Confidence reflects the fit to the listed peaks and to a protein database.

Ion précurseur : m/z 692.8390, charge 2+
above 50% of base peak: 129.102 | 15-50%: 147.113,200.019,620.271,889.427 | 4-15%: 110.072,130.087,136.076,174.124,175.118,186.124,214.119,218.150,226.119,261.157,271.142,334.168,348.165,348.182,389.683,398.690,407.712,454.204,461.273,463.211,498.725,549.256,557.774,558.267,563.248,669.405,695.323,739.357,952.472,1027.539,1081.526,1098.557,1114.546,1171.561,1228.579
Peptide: (+57.02)-VGGPQGNEELEAK (confidence 85%)
Theoretical neutral mass: 1383.6630 Da
Mass error: +0.3 ppm
Share of listed intensity explained: 50%
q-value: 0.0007
Precursor neutral mass: 1383.663 Da
Residues whose order the peaks leave open: P4-Q5, G6-E11
What each peak is:
129.102: a1
889.427: y8
147.113: y1
226.119: int PQ
214.119: b2
1228.579: y12
557.774: y10^2
218.150: y2
1171.561: y11
130.087: y1-NH3
549.256: y10-NH3^2
1114.546: y10
186.124: a2
271.142: b3

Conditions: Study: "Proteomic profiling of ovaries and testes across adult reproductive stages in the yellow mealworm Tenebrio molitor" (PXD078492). Taxon: Tenebrio molitor. Digestion protease: trypsin. Instrument used: Q Exactive HF. Fragmentation used: HCD.